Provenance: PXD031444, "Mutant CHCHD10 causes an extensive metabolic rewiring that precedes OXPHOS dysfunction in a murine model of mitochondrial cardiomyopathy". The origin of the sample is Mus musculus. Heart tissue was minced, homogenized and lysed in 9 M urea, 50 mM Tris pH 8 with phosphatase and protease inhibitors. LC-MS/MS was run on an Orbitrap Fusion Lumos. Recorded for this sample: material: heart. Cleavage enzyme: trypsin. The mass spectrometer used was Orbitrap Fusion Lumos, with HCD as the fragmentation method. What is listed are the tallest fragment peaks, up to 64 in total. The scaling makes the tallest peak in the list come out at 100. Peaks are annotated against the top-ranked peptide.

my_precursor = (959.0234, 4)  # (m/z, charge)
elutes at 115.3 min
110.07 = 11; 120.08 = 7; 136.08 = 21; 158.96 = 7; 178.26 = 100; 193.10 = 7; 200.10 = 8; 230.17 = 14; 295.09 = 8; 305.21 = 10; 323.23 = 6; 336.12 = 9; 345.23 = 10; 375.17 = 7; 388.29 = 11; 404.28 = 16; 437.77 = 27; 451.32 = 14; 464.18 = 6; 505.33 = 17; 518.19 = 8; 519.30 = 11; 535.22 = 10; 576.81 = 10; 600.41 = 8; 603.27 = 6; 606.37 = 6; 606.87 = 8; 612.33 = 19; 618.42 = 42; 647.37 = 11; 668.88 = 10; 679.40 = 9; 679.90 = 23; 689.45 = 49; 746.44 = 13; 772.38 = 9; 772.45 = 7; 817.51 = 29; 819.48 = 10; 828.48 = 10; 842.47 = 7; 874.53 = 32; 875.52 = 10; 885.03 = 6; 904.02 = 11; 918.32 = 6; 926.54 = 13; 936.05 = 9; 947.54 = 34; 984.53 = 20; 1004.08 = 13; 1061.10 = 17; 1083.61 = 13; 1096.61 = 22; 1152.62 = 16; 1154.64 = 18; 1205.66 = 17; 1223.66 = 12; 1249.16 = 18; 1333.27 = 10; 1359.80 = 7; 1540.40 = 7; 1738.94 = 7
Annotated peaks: {"b4": 689.45, "b3": 618.42, "y15++": 947.54, "b6": 874.53, "b5": 817.51, "y18++": 1096.61, "immonium Y": 136.08, "y9": 984.53, "y21++": 1249.16, "y11": 1154.64, "y17++": 1061.10, "y20++": 1205.66, "b2": 505.33, "b1": 404.28, "b8": 1152.62, "y16++": 1004.08, "y10": 1083.61, "b9": 1223.66, "y14++": 904.02, "immonium H": 110.07, "tag ion": 305.21, "y13++": 875.52, "y7": 772.38, "internal GYD": 336.12, "internal AQ": 200.10, "b3-H2O": 600.41, "immonium F": 120.08, "internal QGYD": 464.18}
Match: [TMTpro]-VTIAQGYDALSSMANISGYK[TMTpro]AVVLAANHFGR - 0.99
Modified residues: a TMTpro tag on the N-terminus and a TMTpro tag on K20 | Theoretical neutral mass: 3832.0591 Da | Precursor mass error: +1.4 ppm | Bond coverage: 20 of 30 | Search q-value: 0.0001 | Source protein: NAD(P) transhydrogenase, mitochondrial (Nnt, Q61941) | Organism: Mus musculus | Order not shown by the fragments: Y7-D8, S12-M13, Y19-K20, V23-L24, A25-R31